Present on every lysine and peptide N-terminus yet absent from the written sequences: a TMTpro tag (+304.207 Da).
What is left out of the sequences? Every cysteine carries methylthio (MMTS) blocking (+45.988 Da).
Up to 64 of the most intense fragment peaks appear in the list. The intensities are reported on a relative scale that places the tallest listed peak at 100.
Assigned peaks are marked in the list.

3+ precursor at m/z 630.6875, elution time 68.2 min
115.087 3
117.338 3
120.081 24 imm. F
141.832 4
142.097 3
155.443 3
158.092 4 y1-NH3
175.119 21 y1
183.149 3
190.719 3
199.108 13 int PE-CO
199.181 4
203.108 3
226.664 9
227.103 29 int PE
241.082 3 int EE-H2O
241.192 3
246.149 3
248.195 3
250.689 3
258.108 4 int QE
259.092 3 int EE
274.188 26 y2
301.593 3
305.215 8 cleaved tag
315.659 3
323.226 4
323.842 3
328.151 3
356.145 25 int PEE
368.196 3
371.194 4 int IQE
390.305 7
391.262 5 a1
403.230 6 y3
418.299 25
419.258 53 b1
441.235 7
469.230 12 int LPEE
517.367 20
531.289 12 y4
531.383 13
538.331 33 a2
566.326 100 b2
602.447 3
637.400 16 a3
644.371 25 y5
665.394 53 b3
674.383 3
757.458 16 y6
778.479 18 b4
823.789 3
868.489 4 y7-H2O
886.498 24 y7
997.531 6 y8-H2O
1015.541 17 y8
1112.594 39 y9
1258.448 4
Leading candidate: NFVLPEEIIQEVR (99%)
Mods: only the fixed ones
Molecular formula: C80[13C]7H141N19[15N]2O25
Calculated mass: 1889.0583 Da
Share of listed intensity explained: 80%
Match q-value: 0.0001
Observed mass: 1889.041 Da

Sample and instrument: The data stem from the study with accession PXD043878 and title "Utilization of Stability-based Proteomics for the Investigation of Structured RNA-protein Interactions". Organism(s): Homo sapiens. For digestion, trypsin was used. Acquisition details: instrument Orbitrap Exploris 480, fragmentation HCD.